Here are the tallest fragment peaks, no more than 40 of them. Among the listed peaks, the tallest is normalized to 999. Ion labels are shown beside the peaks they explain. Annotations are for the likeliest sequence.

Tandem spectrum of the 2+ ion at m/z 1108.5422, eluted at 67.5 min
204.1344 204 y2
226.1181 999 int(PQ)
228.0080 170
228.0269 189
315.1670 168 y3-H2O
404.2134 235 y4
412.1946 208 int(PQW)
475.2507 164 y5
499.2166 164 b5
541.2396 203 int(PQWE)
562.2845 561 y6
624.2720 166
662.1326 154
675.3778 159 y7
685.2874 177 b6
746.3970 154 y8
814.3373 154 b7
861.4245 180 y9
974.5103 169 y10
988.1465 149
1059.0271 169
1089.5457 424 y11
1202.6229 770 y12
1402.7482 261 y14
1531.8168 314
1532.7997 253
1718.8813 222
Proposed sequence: SADPQWETVIDLDALSAAEGK, 99%
Molecular formula: C96H150N24O36
Monoisotopic mass: 2215.0645 Da
Bonds covered: 13 of 20
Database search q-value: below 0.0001
Protein match: Prolyl endopeptidase family (CCNA_03801, A0A0H3CCK4)
Observed mass: 2215.070 Da
Residues whose order the peaks leave open: S1-Q5, T8-V9, A18-E19, G20-K21

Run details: Sample from Caulobacter vibrioides. Experimental condition: strain: NA1000 derivative; material: cells; extract: anti-FLAG co-immunoprecipitation after formaldehyde crosslinking. Digestion enzyme: trypsin. Run on Q Exactive Plus, fragmented with HCD.